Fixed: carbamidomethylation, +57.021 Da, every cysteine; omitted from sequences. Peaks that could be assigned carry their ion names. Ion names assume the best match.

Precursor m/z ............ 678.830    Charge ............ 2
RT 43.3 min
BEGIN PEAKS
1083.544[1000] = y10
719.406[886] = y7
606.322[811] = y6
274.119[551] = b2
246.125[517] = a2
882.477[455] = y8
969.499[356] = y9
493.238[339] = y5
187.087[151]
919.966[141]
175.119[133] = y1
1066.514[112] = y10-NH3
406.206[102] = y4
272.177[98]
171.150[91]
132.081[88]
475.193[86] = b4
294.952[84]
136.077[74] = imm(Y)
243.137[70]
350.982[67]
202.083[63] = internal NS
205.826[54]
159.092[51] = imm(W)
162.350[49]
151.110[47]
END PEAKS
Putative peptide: SWNSYILSSGSR
P(correct): 99%
Modified residues: none
Molecular formula: C59H89N17O20
Explained intensity: 85%
Backbone bonds with an ion: 8 of 11
Source protein: Cell division cycle protein 20 homolog (CDC20, Q12834)
Position in protein: 275-286
Neutral mass: 1355.645 Da
Order not shown by the fragments: S1-W2, S9-S11

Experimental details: Origin (species): Homo sapiens. The fragments were produced by HCD.